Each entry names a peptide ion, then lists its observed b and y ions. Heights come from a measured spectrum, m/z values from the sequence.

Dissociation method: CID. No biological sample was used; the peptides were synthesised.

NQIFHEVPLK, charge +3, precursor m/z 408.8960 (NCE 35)
147.113	1	y1
179.128	1	y3 2+
243.109	14	b2
260.197	1	y2
293.184	1	y5 2+
320.664	2	b5 2+
356.193	4	b3
357.250	8	y3
361.713	8	y6 2+
385.185	2	b6 2+
434.719	1	b7 2+
435.248	67	y7 2+
456.318	1	y4
483.246	3	b8 2+
491.790	100	y8 2+
503.261	1	b4
539.788	1	b9 2+
555.819	7	y9 2+
585.361	3	y5
640.320	1	b5
722.420	1	y6
769.363	1	b6
868.431	1	b7
869.488	1	y7

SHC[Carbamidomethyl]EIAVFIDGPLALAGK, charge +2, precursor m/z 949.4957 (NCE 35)
275.171	2	y3
385.129	6	b3
388.255	6	y4
421.243	2	y9 2+
459.293	5	y5
514.171	12	b4
529.260	1	b9 2+
551.319	1	y11 2+
572.377	1	y6
615.285	1	b11 2+
627.255	23	b5
636.372	1	y13 2+
663.811	2	b12 2+
669.429	7	y7
698.293	34	b6
720.353	2	b13 2+
726.451	71	y8
755.872	4	b14 2+
757.435	1	y15 2+
797.361	80	b7
812.414	2	b15 2+
837.450	2	y16 2+
841.478	39	y9
876.443	3	b17 2+
905.980	4	y17 2+
944.429	2	b8
954.562	4	y10
1057.514	27	b9
1101.630	100	y11
1172.541	40	b10
1200.699	38	y12
1229.562	7	b11
1271.736	45	y13
1326.615	1	b12
1384.820	13	y14
1439.699	3	b13
1510.736	8	b14
1513.862	8	y15
1623.820	7	b15
1673.893	13	y16
1694.857	6	b16
1751.879	1	b17

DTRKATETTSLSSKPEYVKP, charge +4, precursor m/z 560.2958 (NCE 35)
172.121	1	y3 2+
187.095	1	b3 2+
191.443	1	b5 3+
217.082	1	b2
225.126	1	b6 3+
244.166	4	y2
251.143	1	b4 2+
268.140	1	b7 3+
286.661	1	b5 2+
287.501	1	y7 3+
316.511	1	y8 3+
318.174	1	y5 2+
335.505	1	b9 3+
337.185	1	b6 2+
343.234	1	y3
345.522	1	y9 3+
364.516	1	b10 3+
366.700	13	y6 2+
373.183	2	b3
383.217	1	y10 3+
401.706	2	b7 2+
402.210	1	b11 3+
412.227	1	y11 3+
430.747	2	y7 2+
431.221	2	b12 3+
452.230	5	b8 2+
460.232	1	b13 3+
474.263	4	y8 2+
501.278	4	b4
502.754	7	b9 2+
506.297	5	y4
517.779	10	y9 2+
522.607	17	y14 3+
535.281	3	b15 3+
546.270	6	b10 2+
572.315	5	b5
574.322	6	y10 2+
578.295	3	b16 3+
579.968	3	y16 3+
602.812	11	b11 2+
617.838	15	y11 2+
632.650	9	b17 3+
635.340	3	y5
646.328	9	b12 2+
665.672	16	b18 3+
668.361	10	y12 2+
673.363	3	b6
674.700	3	y18 3+
689.844	6	b13 2+
708.371	35	b19 3+
708.383	35	y19 3+
718.885	7	y13 2+
732.393	17	y6
753.892	18	b14 2+
783.406	17	y14 2+
802.405	4	b7
802.418	4	b15 2+
860.488	1	y7
866.939	5	b16 2+
869.449	1	y16 2+
903.453	1	b8
933.496	1	y17 2+
947.520	1	y8
948.471	22	b17 2+
998.005	100	b18 2+
1004.501	1	b9
1011.547	1	y18 2+
1034.552	1	y9
1091.533	1	b10
1147.636	1	y10
1204.617	1	b11
1234.668	1	y11
1291.649	1	b12
1378.681	1	b13
1506.776	1	b14

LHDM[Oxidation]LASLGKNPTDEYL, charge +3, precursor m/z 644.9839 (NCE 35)
251.150	1	b2
257.110	1	b4 2+
295.165	7	y2
349.171	1	b6 2+
366.177	1	b3
392.687	1	b7 2+
424.208	3	y3
449.229	6	b8 2+
477.739	3	b9 2+
490.240	1	y8 2+
513.213	3	b4
518.751	2	y9 2+
539.235	4	y4
541.787	7	b10 2+
575.293	1	y10 2+
598.808	10	b11 2+
626.297	9	b5
640.282	1	y5
654.328	1	y12 2+
697.334	6	b6
697.858	6	b13 2+
737.335	7	y6
755.372	12	b14 2+
784.366	3	b7
784.387	3	y14 2+
819.893	100	b15 2+
851.378	5	y7
897.450	4	b8
901.425	85	b16 2+
910.430	1	y16 2+
954.471	2	b9
979.473	2	y8
1036.495	6	y9
1082.566	1	b10
1149.579	1	y10
1236.611	1	y11

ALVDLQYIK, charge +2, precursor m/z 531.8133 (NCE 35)
185.128	21	b2
260.197	3	y2
276.163	1	y4 2+
284.197	11	b3
390.219	1	y6 2+
399.224	6	b4
423.260	12	y3
439.753	27	y7 2+
496.295	5	y8 2+
512.308	9	b5
551.319	13	y4
640.366	9	b6
664.403	10	y5
779.430	60	y6
803.430	6	b7
878.498	100	y7
916.514	22	b8
991.582	1	y8